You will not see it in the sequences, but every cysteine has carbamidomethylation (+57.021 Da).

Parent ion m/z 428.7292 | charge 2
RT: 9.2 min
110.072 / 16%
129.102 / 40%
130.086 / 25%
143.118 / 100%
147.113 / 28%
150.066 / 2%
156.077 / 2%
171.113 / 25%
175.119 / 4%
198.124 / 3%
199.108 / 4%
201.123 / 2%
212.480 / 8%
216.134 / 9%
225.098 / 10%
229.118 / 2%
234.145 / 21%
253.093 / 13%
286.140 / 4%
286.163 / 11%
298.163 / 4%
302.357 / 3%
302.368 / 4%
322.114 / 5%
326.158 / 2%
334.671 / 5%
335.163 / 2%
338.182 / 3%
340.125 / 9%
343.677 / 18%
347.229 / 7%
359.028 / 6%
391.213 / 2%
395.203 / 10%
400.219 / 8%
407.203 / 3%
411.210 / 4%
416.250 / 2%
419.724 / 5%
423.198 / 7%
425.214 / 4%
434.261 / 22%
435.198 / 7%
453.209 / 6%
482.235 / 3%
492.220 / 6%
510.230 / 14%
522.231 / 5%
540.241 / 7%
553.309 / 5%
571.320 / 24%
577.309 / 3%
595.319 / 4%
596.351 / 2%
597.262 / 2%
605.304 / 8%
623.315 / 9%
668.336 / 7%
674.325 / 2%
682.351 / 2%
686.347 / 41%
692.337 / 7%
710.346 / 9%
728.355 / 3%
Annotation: [(143.118, "a2"), (686.347, "y6"), (129.102, "y1-H2O"), (147.113, "y1"), (130.086, "y1-NH3"), (171.113, "b2"), (571.320, "y5"), (434.261, "y4"), (234.145, "y2"), (343.677, "y6²⁺"), (110.072, "immonium H"), (510.230, "b5"), (253.093, "int(DH)"), (286.163, "y5²⁺"), (395.203, "a4"), (225.098, "int(HS)"), (340.125, "int(DHS)"), (216.134, "y2-H2O"), (710.346, "b7"), (623.315, "b6"), (605.304, "b6-H2O"), (400.219, "y7²⁺"), (692.337, "b7-H2O"), (668.336, "y6-H2O"), (423.198, "b4"), (347.229, "y3"), (492.220, "b5-H2O"), (453.209, "int(LDHS)"), (419.724, "prec-H2O²⁺"), (322.114, "int(DHS-H2O)"), (553.309, "y5-H2O"), (334.671, "y6-H2O²⁺"), (595.319, "a6"), (425.214, "int(HSLS)"), (286.140, "b3"), (482.235, "a5"), (338.182, "int(HSL)"), (391.213, "y7-H2O²⁺"), (229.118, "int(LD)"), (201.123, "int(SL)"), (416.250, "y4-H2O"), (682.351, "a7"), (335.163, "y6-NH3²⁺")]
Possible peptides:
  GLDHSLSK (high)
Elemental formula: C36H61N11O13 | Calculated monoisotopic mass: 855.4450 Da | Error: -1.4 ppm | Intensity explained: 87% | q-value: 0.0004 | Specificity: one end was not made by the enzyme | Residues whose order the peaks leave open: none

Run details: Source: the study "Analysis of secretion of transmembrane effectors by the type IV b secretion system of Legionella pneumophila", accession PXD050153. Sampled organism(s): Legionella pneumophila. Digest: trypsin. The peptide ions were fragmented by HCD; the mass spectrometer was Q Exactive.